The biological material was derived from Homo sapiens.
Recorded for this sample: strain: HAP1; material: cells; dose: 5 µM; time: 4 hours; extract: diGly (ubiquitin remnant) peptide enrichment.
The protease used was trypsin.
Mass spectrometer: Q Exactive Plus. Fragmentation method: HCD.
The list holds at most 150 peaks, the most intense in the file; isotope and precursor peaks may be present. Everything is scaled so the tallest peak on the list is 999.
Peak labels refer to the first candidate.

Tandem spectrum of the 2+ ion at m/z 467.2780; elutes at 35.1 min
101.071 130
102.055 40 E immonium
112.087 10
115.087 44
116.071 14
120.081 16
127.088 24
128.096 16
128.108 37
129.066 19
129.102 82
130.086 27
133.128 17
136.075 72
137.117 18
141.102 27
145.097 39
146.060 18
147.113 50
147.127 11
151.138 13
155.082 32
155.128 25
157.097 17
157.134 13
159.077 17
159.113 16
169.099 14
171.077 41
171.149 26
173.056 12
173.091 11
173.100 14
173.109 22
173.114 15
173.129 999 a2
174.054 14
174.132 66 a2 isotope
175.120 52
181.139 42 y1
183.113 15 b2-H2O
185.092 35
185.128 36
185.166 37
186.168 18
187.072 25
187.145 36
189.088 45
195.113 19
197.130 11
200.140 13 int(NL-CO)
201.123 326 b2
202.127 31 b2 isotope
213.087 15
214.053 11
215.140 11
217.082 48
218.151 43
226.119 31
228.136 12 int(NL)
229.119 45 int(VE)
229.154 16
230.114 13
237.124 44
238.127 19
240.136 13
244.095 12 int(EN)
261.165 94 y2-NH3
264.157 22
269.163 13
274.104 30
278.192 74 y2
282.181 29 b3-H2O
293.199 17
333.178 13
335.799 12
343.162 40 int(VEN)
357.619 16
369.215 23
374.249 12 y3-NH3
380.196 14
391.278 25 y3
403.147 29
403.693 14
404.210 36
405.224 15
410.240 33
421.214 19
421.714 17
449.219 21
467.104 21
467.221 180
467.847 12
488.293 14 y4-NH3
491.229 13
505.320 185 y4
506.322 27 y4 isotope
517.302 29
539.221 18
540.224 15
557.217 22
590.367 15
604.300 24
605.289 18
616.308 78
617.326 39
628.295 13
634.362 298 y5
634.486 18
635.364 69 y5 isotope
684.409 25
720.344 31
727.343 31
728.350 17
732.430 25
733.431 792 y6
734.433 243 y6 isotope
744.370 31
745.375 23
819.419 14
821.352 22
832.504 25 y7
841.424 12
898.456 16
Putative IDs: {"TVVENLPR[+6.0201]": "99%"}
Elemental formula: C34[13C]6H70N12O13; Calculated mass: 932.5387 Da; Error: +3.0 ppm; Matched intensity: 57%; Precursor neutral mass: 932.541 Da; Residues the ladder does not order: none